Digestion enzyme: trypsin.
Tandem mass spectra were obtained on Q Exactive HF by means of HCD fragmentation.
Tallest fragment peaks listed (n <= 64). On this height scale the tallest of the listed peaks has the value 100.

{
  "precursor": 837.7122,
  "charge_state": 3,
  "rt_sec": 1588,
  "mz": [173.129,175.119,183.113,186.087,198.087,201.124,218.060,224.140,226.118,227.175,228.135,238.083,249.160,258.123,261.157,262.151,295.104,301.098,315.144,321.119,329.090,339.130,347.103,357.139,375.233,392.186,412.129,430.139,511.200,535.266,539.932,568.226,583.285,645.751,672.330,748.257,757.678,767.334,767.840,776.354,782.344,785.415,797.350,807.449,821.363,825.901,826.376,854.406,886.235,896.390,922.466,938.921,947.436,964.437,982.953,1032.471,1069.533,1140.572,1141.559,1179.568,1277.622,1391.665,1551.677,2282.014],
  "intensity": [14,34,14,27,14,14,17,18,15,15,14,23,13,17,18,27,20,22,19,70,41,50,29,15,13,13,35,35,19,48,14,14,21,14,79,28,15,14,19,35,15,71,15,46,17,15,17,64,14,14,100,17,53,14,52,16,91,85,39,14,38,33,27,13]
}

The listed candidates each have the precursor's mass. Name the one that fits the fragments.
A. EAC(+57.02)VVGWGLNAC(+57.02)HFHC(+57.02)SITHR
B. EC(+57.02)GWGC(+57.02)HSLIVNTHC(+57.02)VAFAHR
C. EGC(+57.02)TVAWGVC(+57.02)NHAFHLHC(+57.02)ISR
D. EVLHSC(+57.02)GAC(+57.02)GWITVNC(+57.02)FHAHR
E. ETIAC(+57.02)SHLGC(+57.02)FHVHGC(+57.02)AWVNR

The answer is C.

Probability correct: 0.99
Identified fragments:
| m/z | ion |
|---|---|
| 922.466 | y7 |
| 1069.533 | y8 |
| 1140.572 | y9 |
| 672.330 | y5 |
| 785.415 | y6 |
| 854.406 | y14 2+ |
| 947.436 | y15 2+ |
| 982.953 | y16 2+ |
| 535.266 | y4 |
| 329.090 | b3-H2O |
| 1277.622 | y10 |
| 776.354 | y12 2+ |
| 430.139 | b4-H2O |
| 175.119 | y1 |
| 1391.665 | y11 |
| 347.103 | b3 |
| 1551.677 | y12 |
| 262.151 | y2 |
| 315.144 | internal AWG |
| 767.840 | y12-NH3 2+ |
| 938.921 | y15-NH3 2+ |
| 218.060 | internal GC(+57.02) |
| 258.123 | internal AW |
| 825.901 | y13 2+ |
| 173.129 | internal TV-CO |
| 201.124 | internal TV |
| 183.113 | internal TV-H2O |
| 375.233 | y3 |